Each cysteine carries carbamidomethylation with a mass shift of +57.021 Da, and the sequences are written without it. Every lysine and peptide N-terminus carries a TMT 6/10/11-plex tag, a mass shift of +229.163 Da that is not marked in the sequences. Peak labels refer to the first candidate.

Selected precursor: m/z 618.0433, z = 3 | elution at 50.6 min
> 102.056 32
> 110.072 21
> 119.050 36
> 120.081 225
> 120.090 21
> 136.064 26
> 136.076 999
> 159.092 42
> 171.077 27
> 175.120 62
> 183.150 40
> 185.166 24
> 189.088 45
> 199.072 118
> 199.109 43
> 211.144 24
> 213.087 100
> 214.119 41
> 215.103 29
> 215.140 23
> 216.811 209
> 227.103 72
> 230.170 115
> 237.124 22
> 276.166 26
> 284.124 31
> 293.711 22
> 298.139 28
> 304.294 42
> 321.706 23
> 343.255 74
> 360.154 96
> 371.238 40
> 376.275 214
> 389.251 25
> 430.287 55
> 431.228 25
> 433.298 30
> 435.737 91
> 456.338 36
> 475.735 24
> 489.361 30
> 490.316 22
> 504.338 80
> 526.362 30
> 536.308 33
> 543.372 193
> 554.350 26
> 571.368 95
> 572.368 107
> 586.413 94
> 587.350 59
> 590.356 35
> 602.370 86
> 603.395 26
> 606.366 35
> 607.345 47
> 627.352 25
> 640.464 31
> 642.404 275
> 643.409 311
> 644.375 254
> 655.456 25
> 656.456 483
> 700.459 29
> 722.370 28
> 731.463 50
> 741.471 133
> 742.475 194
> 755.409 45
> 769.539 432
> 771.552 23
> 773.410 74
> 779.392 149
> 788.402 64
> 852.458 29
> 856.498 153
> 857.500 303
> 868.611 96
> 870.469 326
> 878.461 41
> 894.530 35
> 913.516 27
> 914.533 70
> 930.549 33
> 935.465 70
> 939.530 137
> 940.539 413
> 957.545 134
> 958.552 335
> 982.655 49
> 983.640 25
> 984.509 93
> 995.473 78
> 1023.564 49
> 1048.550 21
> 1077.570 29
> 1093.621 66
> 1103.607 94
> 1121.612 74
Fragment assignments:
immonium E 102.06
y1 175.12
whole tag 230.17
y2 276.17
PEG internal 284.12
b1 343.26
y3-H2O 371.24
y3 389.25
b2 430.29
y8^2+ 435.74
b3 543.37
y5 587.35
y6-NH3 627.35
y6 644.38
b4 656.46
y7-H2O 755.41
b5 769.54
y7 773.41
y8-H2O 852.46
b6 868.61
y8 870.47
b7 982.66
y9 984.51
Match: LSILLVNPEGPTLTR
Conf.: confident, 99%
Theoretical neutral mass: 1851.1032 Da; Precursor error: +2.6 ppm; Intensity explained: 28%; Protein match: Fatty acid synthase (Fasn, P12785); Species: Rattus norvegicus; Neutral mass: 1851.108 Da; Cleavage: one end was not made by the enzyme

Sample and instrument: Material from Rattus norvegicus was analysed. Conditions of this sample: material: adenohypophysis; multiplexed conditions: negative control and GnRH (gonadorelin) treated. Proteins were digested with trypsin. Acquired on Q Exactive HF with HCD.